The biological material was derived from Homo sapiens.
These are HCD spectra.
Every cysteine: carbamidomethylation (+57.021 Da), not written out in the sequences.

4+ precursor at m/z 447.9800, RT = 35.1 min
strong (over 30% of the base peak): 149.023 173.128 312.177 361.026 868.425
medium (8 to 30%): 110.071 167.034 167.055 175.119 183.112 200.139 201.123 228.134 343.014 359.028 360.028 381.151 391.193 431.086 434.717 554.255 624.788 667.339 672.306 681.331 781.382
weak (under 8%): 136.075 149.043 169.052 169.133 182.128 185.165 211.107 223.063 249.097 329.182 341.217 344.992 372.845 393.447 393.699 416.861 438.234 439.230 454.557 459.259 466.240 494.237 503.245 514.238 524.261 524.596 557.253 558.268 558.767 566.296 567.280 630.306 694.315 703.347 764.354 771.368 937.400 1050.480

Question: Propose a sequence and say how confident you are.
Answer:
1. SLQVLDQHPVGTSDHR - 0.99

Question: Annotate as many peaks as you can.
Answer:
a2	173.128
y2	312.177
y8	868.425
b2-H2O	183.112
y11^2	624.788
y6	672.306
b2	201.123
y12^2	681.331
Imm-H	110.071
y1	175.119
y8^2	434.717
int DQH	381.151
y9-H2O^2	494.237
y12^3	454.557
y10-NH3^2	558.767
y9^2	503.245
b3	329.182
y10^2	567.280
y7	771.368
y10-H2O^2	558.268
y4	514.238
int LQV	341.217
int PVGTSD	557.253
y11^3	416.861

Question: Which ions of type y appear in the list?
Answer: y1, y2, y4, y6, y7, y8, y9, y10, y11 and y12.

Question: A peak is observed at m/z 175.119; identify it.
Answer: At m/z 175.119 the ion is y1, which denotes the last residue (R), charge 1+.

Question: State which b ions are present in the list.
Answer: b2 and b3.

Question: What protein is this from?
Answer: MHC class I polypeptide-related sequence A (MICA, Q29983), residues 345 to 360.